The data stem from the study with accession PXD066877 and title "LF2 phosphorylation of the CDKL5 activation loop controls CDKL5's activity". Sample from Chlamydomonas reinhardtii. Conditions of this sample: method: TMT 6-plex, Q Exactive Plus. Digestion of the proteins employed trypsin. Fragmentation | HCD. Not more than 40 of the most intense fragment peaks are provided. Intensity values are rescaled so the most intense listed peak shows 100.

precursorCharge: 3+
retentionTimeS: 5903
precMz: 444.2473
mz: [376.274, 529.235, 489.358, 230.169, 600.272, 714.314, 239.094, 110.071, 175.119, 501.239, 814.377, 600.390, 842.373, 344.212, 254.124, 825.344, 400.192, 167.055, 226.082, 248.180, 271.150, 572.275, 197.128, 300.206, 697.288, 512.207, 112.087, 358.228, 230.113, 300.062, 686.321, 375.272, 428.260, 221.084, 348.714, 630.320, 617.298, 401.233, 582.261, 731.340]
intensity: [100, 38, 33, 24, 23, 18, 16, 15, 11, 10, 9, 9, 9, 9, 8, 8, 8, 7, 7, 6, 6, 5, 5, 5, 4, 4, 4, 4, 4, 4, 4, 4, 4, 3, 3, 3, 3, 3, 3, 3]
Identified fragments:
376.274 y1+ +K[+229.1629]
489.358 y2+ +L
271.150 b2+ +NR
400.192 b3+ +E
529.235 b4+ +E
600.272 b5+ +A
714.314 b6+ +N
842.373 b7+ +Q
600.390 y3-NH3+
254.124 b2-NH3+
512.207 b4-NH3+
582.261 b5-H2O+
697.288 b6-NH3+
825.344 b7-NH3+
501.239 a4+
572.275 a5+
686.321 a6+
814.377 a7+
112.087 immonium R-NH3
230.169 cleaved tag
Assignment: NREEANQLK[+229.1629] [99%]
Modifications: a TMT 6/10/11-plex tag on K9
Molecular formula: C52[13C]4H96N17[15N]O19
Monoisotopic mass: 1329.7204 Da
Precursor mass error: -0.2 ppm
Cleavages seen: 7 of 8
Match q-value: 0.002
Precursor neutral mass: 1329.720 Da
Residues whose order the peaks leave open: N1-R2